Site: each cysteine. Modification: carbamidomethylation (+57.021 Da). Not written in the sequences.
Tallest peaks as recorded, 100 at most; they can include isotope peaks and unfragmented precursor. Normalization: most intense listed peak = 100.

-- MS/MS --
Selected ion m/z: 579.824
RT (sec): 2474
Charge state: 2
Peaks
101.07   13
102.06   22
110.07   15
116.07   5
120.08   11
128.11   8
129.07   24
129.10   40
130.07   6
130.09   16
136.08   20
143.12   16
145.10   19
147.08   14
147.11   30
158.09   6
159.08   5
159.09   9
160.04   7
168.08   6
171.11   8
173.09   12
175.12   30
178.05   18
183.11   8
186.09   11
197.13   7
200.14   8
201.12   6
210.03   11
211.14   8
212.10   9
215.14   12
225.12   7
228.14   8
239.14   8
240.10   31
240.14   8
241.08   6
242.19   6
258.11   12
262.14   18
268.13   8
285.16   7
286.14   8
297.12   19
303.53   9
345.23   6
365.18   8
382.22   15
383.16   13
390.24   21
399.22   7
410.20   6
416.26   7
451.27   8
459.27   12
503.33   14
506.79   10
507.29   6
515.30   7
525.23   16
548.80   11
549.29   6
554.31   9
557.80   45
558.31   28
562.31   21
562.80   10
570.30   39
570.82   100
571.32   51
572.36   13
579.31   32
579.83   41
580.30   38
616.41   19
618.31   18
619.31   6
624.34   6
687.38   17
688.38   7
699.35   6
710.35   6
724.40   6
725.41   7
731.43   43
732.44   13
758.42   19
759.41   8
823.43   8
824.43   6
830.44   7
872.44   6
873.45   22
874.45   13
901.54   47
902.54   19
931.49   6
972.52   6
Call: EQGIDLLKDK (confidence 99%)
Intensity explained: 42%
Bond coverage: 8 of 9
Protein match: Chaperone protein DnaK (dnaK, A0ABT6TL40)
Order not shown by the fragments: G3-I4
Ions assigned: 570.82 prec-H2O++ | 571.32 prec-H2O++ 13C | 901.54 y8 | 731.43 y6 | 579.83 prec++ | 129.10 y1-H2O | 240.10 b2-H2O | 147.11 y1 | 102.06 a1 | 390.24 y3 | 297.12 b3-H2O | 616.41 y5 | 902.54 y8 13C | 262.14 y2 | 525.23 b5-H2O | 130.09 y1-NH3 | 503.33 y4 | 101.07 imm. Q | 732.44 y6 13C | 258.11 b2 | 506.79 y9-NH3++ | 451.27 y8++ | 286.14 internal GID | 399.22 internal GIDL | 515.30 y9++ | 241.08 b2-NH3 | 507.29 y9-NH3++ 13C | 410.20 b4-H2O
Probably co-isolated: QGVDADINGLR (2+, m/z 579.30): 175.12 y1 | 186.09 b2 | 285.16 b3 | 345.23 y3 | 459.27 y4 | 572.36 y5 | 687.38 y6 | 758.42 y7 | 873.45 y8

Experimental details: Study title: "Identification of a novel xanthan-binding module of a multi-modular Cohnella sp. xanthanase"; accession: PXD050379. The sample under study is from Cohnella sp. Protease for the digest: trypsin. Instrument: Q Exactive HF, HCD.